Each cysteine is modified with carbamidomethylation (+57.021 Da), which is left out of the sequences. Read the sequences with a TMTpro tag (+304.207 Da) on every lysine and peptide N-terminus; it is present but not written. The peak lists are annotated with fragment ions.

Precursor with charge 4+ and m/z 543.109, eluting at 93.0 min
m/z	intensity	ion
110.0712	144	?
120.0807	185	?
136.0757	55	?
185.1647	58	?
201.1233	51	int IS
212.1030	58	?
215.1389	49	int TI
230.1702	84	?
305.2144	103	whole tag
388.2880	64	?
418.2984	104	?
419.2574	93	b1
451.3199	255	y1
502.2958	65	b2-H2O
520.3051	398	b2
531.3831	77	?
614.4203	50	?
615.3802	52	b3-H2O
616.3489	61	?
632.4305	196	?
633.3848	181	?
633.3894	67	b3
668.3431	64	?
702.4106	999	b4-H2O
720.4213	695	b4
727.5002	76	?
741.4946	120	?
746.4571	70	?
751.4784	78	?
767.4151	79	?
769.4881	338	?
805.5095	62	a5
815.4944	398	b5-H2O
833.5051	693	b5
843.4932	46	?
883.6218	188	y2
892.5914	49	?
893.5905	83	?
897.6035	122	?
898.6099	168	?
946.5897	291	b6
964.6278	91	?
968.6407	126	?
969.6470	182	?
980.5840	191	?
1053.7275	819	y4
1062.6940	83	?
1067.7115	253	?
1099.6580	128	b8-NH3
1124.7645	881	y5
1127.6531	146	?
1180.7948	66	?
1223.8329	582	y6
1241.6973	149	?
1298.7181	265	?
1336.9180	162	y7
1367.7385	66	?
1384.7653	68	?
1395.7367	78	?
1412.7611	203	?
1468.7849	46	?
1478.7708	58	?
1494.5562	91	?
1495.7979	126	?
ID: NTISLLVAGLKK
Chance of being right: 0.99
PTMs: only the fixed ones | Molecular formula: C81[13C]21H180N18[15N]6O25 | Calculated monoisotopic mass: 2168.4078 Da | Matched intensity: 59% | Backbone bonds with an ion: 10 of 11 | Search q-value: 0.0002 | Residues the ladder does not order: G9-L10

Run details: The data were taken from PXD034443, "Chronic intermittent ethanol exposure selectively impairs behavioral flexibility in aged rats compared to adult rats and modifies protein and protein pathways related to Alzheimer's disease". The sample under study is from Rattus norvegicus. Recorded for this sample: material: hippocampus; time: young adult (8 weeks old at start); tmt mix: ethanol gavage and water gavage rats; fraction: 9. Digestion: trypsin. Measurements were performed with Q Exactive HF as the instrument.